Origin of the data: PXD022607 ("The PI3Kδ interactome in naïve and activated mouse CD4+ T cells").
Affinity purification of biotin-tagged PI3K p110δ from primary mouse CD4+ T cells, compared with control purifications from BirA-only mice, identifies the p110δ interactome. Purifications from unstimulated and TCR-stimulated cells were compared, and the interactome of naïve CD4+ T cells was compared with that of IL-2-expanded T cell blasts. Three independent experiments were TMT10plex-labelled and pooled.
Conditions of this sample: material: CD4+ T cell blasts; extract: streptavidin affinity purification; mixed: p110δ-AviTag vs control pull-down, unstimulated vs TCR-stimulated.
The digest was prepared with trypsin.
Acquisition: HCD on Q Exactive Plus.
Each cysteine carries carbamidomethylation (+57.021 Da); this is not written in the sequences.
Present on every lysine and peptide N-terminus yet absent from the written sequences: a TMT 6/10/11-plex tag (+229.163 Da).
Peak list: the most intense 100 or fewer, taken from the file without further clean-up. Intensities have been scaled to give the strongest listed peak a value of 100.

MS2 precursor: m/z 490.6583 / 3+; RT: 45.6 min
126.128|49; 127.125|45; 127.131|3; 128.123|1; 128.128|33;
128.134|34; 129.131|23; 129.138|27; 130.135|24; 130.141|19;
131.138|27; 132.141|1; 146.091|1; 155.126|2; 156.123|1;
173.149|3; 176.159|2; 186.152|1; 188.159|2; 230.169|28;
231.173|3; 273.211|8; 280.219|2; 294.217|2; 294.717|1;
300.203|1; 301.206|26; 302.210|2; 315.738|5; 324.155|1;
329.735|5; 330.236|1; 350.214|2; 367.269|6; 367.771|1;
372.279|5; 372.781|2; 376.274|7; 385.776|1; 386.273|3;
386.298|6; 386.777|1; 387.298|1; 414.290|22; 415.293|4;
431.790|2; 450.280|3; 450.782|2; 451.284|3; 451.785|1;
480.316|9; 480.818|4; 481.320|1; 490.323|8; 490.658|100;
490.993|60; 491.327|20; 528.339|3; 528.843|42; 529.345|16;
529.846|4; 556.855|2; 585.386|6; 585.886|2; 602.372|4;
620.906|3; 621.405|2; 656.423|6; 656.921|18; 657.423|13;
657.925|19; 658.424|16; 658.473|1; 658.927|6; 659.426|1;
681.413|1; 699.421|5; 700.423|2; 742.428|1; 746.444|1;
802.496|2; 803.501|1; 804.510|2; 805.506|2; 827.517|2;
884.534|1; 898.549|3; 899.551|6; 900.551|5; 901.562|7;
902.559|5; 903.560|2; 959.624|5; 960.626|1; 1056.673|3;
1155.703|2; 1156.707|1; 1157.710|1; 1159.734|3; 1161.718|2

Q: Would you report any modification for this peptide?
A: No, nothing to report.

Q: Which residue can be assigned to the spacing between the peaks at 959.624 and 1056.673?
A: A residue mass of 97.053, that of proline (P), matches the observed gap of 97.049.

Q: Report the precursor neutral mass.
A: In daltons, 1468.953, from (m/z − 1.00728) × 3.

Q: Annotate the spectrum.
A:
y1 376.274
y2++ 367.269
y3++ 431.790
y4 959.624
y4++ 480.316
y5 1056.673
y5++ 528.843
y6++ 585.386
b1 301.206
b2 414.290
a1 273.211
a2 386.298
prec+++ 490.658
internal PPE 324.155
internal PPEK 681.413
cleaved tag 230.169
reporter ion 126.128
reporter ion 127.125
reporter ion 127.131
reporter ion 128.123
reporter ion 128.128
reporter ion 128.134
reporter ion 129.131
reporter ion 129.138
reporter ion 130.135
reporter ion 130.141
reporter ion 131.138
reporter ion 13C 132.141
cleaved tag 13C 231.173
b1 13C 302.210
y2++ 13C 367.771
a2 13C 387.298
b2 13C 415.293
y4++ 13C 480.818
y4++ 13C2 481.320
prec+++ 13C 490.993
prec+++ 13C2 491.327
y5++ 13C 529.345
y5++ 13C2 529.846
y6++ 13C 585.886
y4 13C 960.626

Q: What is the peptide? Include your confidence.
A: ALPPEKK
Confidence: 99%
Not ruled out: none found